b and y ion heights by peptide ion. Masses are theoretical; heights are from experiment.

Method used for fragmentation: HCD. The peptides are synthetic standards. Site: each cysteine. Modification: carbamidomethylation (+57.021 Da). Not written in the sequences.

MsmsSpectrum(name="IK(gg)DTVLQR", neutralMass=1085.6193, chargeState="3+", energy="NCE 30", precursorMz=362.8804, mzs=[175.1190, 208.6344, 303.1775, 356.2292, 416.2616, 471.2562, 515.3300, 572.3038, 616.3777, 671.3723, 731.4046], intensities=[0.29, 0.05, 0.35, 0.05, 1.00, 0.04, 0.10, 0.10, 0.03, 0.04, 0.06], annotation=["y1", "y3^2", "y2", "b2", "y3", "b3", "y4", "b4", "y5", "b5", "y6"])

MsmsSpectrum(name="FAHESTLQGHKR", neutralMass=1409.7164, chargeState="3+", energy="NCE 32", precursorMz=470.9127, mzs=[175.1190, 219.1128, 220.6400, 249.1508, 303.2139, 313.1801, 356.1717, 369.7221, 420.2459, 440.2728, 463.7620, 485.2143, 497.2943, 528.2833, 572.2463, 596.8127, 625.3528, 632.3312, 673.2940, 738.4370, 786.3781, 839.4846, 926.5167, 1055.5592], intensities=[0.39, 0.11, 0.12, 0.16, 0.16, 0.07, 0.32, 0.11, 0.09, 0.18, 0.32, 0.12, 1.00, 0.54, 0.05, 0.60, 0.58, 0.12, 0.16, 0.14, 0.07, 0.05, 0.19, 0.11], annotation=["y1", "b2", "y3^2", "y4^2", "y2", "y5^2", "b3", "y6^2", "y7^2", "y3", "y8^2", "b4", "y4", "y9^2", "b5", "y10^2", "y5", "y11^2", "b6", "y6", "b7", "y7", "y8", "y9"])

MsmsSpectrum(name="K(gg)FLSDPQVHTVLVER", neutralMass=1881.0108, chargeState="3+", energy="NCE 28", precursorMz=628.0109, mzs=[175.1190, 390.2136, 427.2481, 465.7376, 476.7823, 503.2976, 516.3140, 589.3380, 590.3297, 615.3824, 646.8515, 690.3675, 705.3566, 716.4301, 746.9095, 820.4437, 853.4890, 930.4680, 952.5574, 1029.5364, 1177.6688], intensities=[0.04, 0.14, 0.07, 0.03, 0.04, 0.17, 0.04, 1.00, 0.24, 0.08, 0.06, 0.33, 0.27, 0.21, 0.52, 0.27, 0.24, 0.06, 0.08, 0.07, 0.04], annotation=["y1", "b2", "y7^2", "b7^2", "y8^2", "b3", "y4", "y10^2", "b4", "y5", "y11^2", "y12^2", "b5", "y6", "y13^2", "y14^2", "y7", "b7", "y8", "b8", "y10"])

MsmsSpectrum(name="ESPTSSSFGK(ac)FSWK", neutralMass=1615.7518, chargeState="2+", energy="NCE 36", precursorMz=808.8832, mzs=[147.1128, 217.0819, 333.1921, 415.1823, 420.2242, 471.2476, 567.2925, 700.8459, 737.3981, 794.4196, 941.4880, 1028.5200, 1115.5520, 1202.5841, 1303.6317], intensities=[0.40, 0.07, 0.48, 0.03, 0.88, 0.04, 0.96, 0.12, 0.24, 0.91, 0.61, 0.65, 0.59, 1.00, 0.58], annotation=["y1", "b2", "y2", "b4", "y3", "y7^2", "y4", "y12^2", "y5", "y6", "y7", "y8", "y9", "y10", "y11"])

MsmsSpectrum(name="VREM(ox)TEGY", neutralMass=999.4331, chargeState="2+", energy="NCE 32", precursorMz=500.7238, mzs=[182.0812, 239.1026, 256.1768, 266.6310, 317.1549, 385.2194, 532.2548, 633.3025, 762.3451, 819.3665, 901.3720], intensities=[1.00, 0.72, 0.07, 0.02, 0.03, 0.06, 0.17, 0.26, 0.68, 0.53, 0.02], annotation=["y1", "y2", "b2", "b4^2", "b5^2", "b3", "b4", "b5", "b6", "b7", "y7"])

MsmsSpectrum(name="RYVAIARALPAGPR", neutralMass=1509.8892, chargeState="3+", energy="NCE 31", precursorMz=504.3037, mzs=[175.1190, 249.1452, 329.1932, 400.2303, 415.7534, 419.2401, 451.2720, 454.7749, 490.2773, 497.2831, 507.8140, 511.3169, 591.8589, 596.3697, 603.3613, 610.3671, 620.3697, 668.8961, 674.3984, 677.9013, 681.4042], intensities=[0.17, 0.21, 0.05, 0.06, 0.34, 0.05, 0.09, 0.05, 0.29, 1.00, 0.34, 0.05, 0.35, 0.27, 0.20, 0.15, 0.87, 0.18, 0.07, 0.81, 0.24], annotation=["y1", "y5^2", "y3", "y4", "b7^2", "b3", "b8^2", "y9^2", "b4", "y5", "b9^2", "y10^2", "b11^2", "y12^2", "b5", "y6", "b12^2", "b13^2", "b6", "y13^2", "y7"])

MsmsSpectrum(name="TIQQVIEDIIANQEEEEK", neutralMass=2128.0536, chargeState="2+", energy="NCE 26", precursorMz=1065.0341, mzs=[147.1128, 215.1390, 276.1554, 343.1976, 405.1980, 471.2562, 534.2406, 570.3246, 663.2832, 683.4086, 791.3417, 905.3847, 927.4782, 957.9682, 976.4218, 1040.5623, 1089.5059, 1153.6464, 1202.5900, 1224.6835, 1317.6168, 1446.6594, 1559.7435, 1658.8119, 1786.8705], intensities=[0.03, 0.14, 0.08, 0.23, 0.08, 0.33, 0.11, 0.58, 0.15, 0.16, 0.16, 0.41, 0.20, 0.07, 1.00, 0.18, 0.75, 0.08, 0.18, 0.07, 0.50, 0.72, 0.85, 0.21, 0.10], annotation=["y1", "b2", "y2", "b3", "y3", "b4", "y4", "b5", "y5", "b6", "y6", "y7", "b8", "y16^2", "y8", "b9", "y9", "b10", "y10", "b11", "y11", "y12", "y13", "y14", "y15"])

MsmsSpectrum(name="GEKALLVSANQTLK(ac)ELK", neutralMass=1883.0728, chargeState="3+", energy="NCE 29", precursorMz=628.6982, mzs=[147.1128, 187.0713, 260.1969, 280.1761, 306.6894, 315.1663, 336.7182, 356.2236, 386.2034, 387.2420, 389.2395, 399.7396, 492.2797, 499.2875, 508.2928, 543.8113, 556.3090, 559.3450, 587.3273, 606.8328, 612.3715, 672.4291, 711.4399, 773.4767, 798.4720, 869.5091, 901.5353, 983.5520, 1015.5782, 1086.6154, 1173.6473], intensities=[0.26, 0.03, 0.21, 0.02, 0.01, 0.07, 0.05, 0.03, 0.16, 0.02, 0.23, 0.07, 0.02, 0.33, 0.12, 0.02, 0.07, 0.55, 0.03, 0.03, 0.80, 0.64, 0.61, 1.00, 0.26, 0.21, 0.33, 0.07, 0.46, 0.11, 0.19], annotation=["y1", "b2", "y2", "y4^2", "b6^2", "b3", "y5^2", "b7^2", "b4", "y6^2", "y3", "b8^2", "b10^2", "b5", "y8^2", "y9^2", "b11^2", "y4", "y10^2", "b12^2", "b6", "y5", "b7", "y6", "b8", "b9", "y7", "b10", "y8", "y9", "y10"])

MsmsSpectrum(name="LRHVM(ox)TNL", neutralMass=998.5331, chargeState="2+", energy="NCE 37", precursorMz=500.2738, mzs=[132.1019, 246.1448, 253.6635, 270.1924, 327.1812, 347.1925, 377.7051, 407.2514, 434.7265, 506.3198, 653.3552, 754.4028, 868.4458, 886.4564], intensities=[0.10, 0.09, 0.32, 0.40, 0.89, 0.02, 0.12, 1.00, 0.05, 1.00, 0.26, 0.08, 0.10, 0.03], annotation=["y1", "y2", "b4^2", "b2", "b5^2", "y3", "b6^2", "b3", "b7^2", "b4", "b5", "b6", "b7", "y7"])

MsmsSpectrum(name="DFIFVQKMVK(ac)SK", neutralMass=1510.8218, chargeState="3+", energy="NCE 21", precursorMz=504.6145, mzs=[263.1026, 376.1867, 381.7307, 404.2504, 439.7422, 445.7600, 495.2943, 503.3188, 505.2624, 568.8284, 625.3705, 634.3593, 698.9047], intensities=[0.18, 0.04, 0.02, 0.02, 0.01, 0.01, 0.08, 0.03, 0.02, 0.55, 1.00, 0.03, 0.01], annotation=["b2", "b3", "y6^2", "y3", "b7^2", "y7^2", "y8^2", "y4", "b8^2", "y9^2", "y10^2", "y5", "y11^2"])

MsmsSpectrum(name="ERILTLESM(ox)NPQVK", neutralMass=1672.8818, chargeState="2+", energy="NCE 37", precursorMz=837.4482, mzs=[147.1128, 246.1812, 286.1510, 374.2398, 399.2350, 428.2504, 471.2926, 512.3191, 585.3355, 613.3668, 650.8319, 726.4509, 819.4029, 855.4935, 942.5255, 1089.5609, 1203.6038, 1428.7151], intensities=[0.51, 0.60, 0.19, 0.04, 0.06, 0.06, 1.00, 0.34, 0.07, 0.25, 0.09, 0.40, 0.19, 0.93, 0.39, 0.28, 0.73, 0.09], annotation=["y1", "y2", "b2", "y3", "b3", "b7^2", "y4", "b4", "y5", "b5", "b11^2", "b6", "y7", "b7", "b8", "b9", "b10", "b12"])

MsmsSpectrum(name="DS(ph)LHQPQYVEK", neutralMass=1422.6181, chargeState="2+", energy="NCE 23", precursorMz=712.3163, mzs=[147.1128, 276.1554, 375.2238, 514.7616, 533.1755, 538.2871, 571.3036, 654.8029, 661.2341, 763.3985, 886.3455, 891.4570, 1028.5160, 1049.4088, 1148.4772, 1277.5198], intensities=[0.11, 0.21, 0.08, 0.38, 0.14, 0.07, 0.24, 0.61, 0.50, 1.00, 0.05, 0.33, 0.11, 0.06, 0.09, 0.06], annotation=["y1", "y2", "y3", "y8^2", "b4", "y4", "y9^2", "y10^2", "b5", "y6", "b7", "y7", "y8", "b8", "b9", "b10"])

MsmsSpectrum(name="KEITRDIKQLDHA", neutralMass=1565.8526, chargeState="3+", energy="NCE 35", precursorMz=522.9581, mzs=[227.1139, 228.1161, 258.1448, 342.1408, 356.1928, 371.2289, 372.2060, 412.7349, 428.7480, 455.2249, 472.2766, 492.7955, 556.8248, 583.2834, 598.8228, 613.3668, 655.3647, 670.8802, 711.3784, 719.8860, 743.4046, 824.4625, 856.4887, 984.5837], intensities=[0.98, 0.07, 0.09, 0.26, 0.13, 0.04, 0.13, 0.33, 0.04, 0.15, 0.04, 0.09, 0.09, 0.17, 0.20, 0.04, 0.76, 0.13, 0.37, 1.00, 0.26, 0.04, 0.13, 0.04], annotation=["y2", "y4^2", "b2", "y3", "y6^2", "b3", "b6^2", "y7^2", "b7^2", "y4", "b4", "b8^2", "b9^2", "y5", "y10^2", "b10^2", "y11^2", "b11^2", "y6", "y12^2", "b6", "y7", "b7", "b8"])